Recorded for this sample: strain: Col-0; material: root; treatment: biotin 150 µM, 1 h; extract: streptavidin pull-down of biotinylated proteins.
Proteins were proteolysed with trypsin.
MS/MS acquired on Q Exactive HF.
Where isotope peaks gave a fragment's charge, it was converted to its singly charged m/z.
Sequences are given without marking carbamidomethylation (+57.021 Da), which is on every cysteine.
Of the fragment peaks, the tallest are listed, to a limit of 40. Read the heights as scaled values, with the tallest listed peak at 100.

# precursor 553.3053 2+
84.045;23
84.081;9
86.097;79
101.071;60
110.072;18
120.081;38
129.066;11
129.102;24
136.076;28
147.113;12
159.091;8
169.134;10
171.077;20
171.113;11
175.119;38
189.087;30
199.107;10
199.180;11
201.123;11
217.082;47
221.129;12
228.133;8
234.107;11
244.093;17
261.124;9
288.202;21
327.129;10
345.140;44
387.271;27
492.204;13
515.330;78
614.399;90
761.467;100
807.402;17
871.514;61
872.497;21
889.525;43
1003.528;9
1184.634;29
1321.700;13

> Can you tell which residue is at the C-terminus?
Arginine [R].

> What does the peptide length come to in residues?
It has 9 residues.

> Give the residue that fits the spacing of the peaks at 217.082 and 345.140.
Peak-to-peak difference 128.058; matches glutamine (Q), residue mass 128.059.

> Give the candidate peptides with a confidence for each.
TDQFVQVLR
Posterior probability: 99%

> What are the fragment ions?
imm(Q-17) (84.045); imm(L/I) (86.097); imm(Q) (101.071); imm(F) (120.081); y1 (175.119); a2 (189.087); b2 (217.082); int. VQ (228.133); int. DQ (244.093); y2 (288.202); b3-18 (327.129); b3 (345.140); y3 (387.271); b4 (492.204); y4 (515.330); y5 (614.399); y6 (761.467); y7-17 (872.497); y7 (889.525)

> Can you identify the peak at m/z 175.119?
Ion y1 is the peak at m/z 175.119: the last residue (R), charge 1+.